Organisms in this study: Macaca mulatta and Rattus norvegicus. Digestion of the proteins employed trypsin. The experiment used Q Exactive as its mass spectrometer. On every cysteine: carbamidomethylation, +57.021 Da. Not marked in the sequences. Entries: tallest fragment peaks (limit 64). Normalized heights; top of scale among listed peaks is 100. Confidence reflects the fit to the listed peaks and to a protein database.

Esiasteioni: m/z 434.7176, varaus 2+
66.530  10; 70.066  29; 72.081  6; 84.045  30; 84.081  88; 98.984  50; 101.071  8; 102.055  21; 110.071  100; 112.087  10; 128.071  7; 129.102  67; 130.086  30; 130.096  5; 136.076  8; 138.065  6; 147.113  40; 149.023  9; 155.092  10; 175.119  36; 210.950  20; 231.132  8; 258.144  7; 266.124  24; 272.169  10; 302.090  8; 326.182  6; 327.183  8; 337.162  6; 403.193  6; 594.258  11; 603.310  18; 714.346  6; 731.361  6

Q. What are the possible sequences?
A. HQAQEQK 99%

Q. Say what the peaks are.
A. 84.05 = E-H2O immonium; 84.08 = K-NH3 immonium; 101.07 = Q immonium; 102.06 = E immonium; 110.07 = H immonium; 129.10 = y1-H2O+; 130.09 = y1-NH3+; 147.11 = y1+; 258.14 = y2-NH3+; 266.12 = b2+; 337.16 = b3+; 594.26 = b5+; 603.31 = y5+; 714.35 = y6-NH3+; 731.36 = y6+

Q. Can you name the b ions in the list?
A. b2, b3 and b5.